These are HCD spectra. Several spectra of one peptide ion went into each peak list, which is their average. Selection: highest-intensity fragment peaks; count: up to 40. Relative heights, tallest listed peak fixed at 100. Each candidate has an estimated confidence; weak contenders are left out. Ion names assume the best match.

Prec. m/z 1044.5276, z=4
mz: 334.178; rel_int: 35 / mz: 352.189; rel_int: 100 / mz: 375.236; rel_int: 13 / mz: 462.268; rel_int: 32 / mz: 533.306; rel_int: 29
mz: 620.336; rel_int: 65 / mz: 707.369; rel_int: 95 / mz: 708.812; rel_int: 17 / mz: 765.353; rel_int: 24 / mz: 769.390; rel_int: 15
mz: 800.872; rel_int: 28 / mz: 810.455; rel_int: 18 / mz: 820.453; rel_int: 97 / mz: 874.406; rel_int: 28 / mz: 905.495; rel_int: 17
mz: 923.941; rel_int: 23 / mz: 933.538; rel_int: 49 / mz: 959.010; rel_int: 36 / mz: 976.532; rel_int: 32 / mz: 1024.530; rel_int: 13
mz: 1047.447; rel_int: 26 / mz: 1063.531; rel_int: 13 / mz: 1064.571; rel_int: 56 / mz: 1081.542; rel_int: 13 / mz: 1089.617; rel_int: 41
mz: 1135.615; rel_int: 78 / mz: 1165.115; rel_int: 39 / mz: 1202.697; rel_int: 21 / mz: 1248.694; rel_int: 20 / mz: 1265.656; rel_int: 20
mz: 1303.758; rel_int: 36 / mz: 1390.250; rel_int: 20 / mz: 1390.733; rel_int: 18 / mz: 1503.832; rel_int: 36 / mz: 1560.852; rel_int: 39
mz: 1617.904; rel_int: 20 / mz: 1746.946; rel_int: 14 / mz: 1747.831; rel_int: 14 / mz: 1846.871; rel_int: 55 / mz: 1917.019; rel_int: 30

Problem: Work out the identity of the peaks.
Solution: y3 (375.236), y4 (462.268), y5 (533.306), y6 (620.336), y7 (707.369), y8 (820.453), y9 (933.538), y10 (1064.571), y11 (1135.615), y12 (1248.694), y15 (1503.832), y16 (1560.852), y20 (1917.019), y20^2+ (959.010), y21^2+ (1024.530), y24^2+ (1165.115), b9 (1047.447), b13^2+ (708.812), b14^2+ (765.353), b15^2+ (800.872), b16^2+ (874.406), b17 (1846.871), b17^2+ (923.941)

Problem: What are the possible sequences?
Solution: SKSEELEDEPSANIAFVPLAMPSTAGPGTIAMIISSASTVR
Estimated confidence: very strong
Other candidates: none in contention

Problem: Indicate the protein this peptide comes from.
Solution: UPF0056 inner membrane protein MarC (marC, P0AEY1), residues 106 to 146.